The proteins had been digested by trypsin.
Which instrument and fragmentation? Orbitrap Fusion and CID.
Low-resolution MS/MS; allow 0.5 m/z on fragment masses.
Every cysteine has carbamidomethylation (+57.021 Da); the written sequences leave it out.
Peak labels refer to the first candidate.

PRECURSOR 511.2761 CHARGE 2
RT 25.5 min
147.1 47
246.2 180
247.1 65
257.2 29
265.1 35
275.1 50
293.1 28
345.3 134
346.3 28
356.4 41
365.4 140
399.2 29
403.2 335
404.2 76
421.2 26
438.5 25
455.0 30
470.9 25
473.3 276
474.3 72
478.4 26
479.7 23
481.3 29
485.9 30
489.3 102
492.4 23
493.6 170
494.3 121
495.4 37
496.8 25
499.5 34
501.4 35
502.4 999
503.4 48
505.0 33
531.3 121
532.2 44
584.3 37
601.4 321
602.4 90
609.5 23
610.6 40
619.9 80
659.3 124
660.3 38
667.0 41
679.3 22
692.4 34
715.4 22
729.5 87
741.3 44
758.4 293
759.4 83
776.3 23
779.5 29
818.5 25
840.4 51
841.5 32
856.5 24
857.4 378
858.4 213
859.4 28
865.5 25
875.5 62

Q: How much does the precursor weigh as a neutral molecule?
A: Mass (neutral) 1020.538 Da, computed as (m/z − 1.00728) × 2.

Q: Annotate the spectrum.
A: 147.1 (y1), 246.2 (y2), 265.1 (a2), 275.1 (b2-H2O), 293.1 (b2), 345.3 (y3), 365.4 (y6²⁺), 403.2 (b3-H2O), 421.2 (b3), 473.3 (y4), 474.3 (y4 M+1), 502.4 (parent-H2O²⁺), 531.3 (b4-H2O), 584.3 (y5-NH3), 601.4 (y5), 602.4 (y5 M+1), 659.3 (b5-H2O), 729.5 (y6), 758.4 (b6-H2O), 776.3 (b6), 857.4 (b7-H2O), 858.4 (b7-H2O M+1)

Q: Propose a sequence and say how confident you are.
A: EYQQQVVK
Certainty: high, 99%